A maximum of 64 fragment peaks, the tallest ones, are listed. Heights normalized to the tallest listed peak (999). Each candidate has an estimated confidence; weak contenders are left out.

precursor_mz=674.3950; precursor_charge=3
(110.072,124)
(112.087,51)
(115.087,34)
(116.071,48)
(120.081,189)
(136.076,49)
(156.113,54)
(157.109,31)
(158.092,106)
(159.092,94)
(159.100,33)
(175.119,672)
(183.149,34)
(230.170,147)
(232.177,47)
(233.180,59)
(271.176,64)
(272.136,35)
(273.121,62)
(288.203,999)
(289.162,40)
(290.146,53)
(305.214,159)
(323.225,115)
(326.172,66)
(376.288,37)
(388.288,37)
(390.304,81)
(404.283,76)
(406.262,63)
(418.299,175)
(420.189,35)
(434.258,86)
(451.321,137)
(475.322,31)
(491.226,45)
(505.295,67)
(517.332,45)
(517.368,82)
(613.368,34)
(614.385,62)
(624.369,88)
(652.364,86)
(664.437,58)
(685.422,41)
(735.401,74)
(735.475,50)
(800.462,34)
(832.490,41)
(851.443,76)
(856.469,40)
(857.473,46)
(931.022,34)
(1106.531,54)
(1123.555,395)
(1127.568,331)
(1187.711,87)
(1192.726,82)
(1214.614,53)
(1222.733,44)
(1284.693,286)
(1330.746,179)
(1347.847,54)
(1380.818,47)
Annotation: 175.119: y1 +R, 288.203: y2 +I, 613.368: y5 +PLD, 856.469: y7 +GW, 404.283: b1 +(+304.21)-V, 475.322: b2 +A, 1222.733: b6, 157.109: y1-H2O, 158.092: y1-NH3, 271.176: y2-NH3, 376.288: a1, 326.172: int. PLD, 112.087: immonium R-NH3, 159.092: immonium W, 305.214: whole tag
Peptide call: (+304.21)-VAEK(+304.21)EGWPLDIR (prob. 99%)
Error: +1.4 ppm
Bonds covered: 7 of 11
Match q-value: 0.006
Protein match: Aconitate hydratase, mitochondrial (ACO2, Q99798)
Taxon: Homo sapiens
Precursor neutral mass: 2020.163 Da
Order not fixed by the main ion series: E3-E5, P8-D10

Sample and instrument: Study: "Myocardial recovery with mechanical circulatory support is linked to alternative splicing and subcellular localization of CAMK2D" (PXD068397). The sample material stems from Homo sapiens. Heart tissue reduced/alkylated (TCEP, chloroacetamide), SP3 Lys-C/trypsin digestion, TiO2 then Fe-NTA phosphopeptide enrichment, TMTpro labelling, high-pH reversed-phase fractionation into 12 fractions, nanoLC C18 on Q Exactive HF-X, DDA top15 HCD. Digested with trypsin. Run on Q Exactive HF-X. Processing: isotope clusters collapsed and converted to charge 1; other peaks left as measured.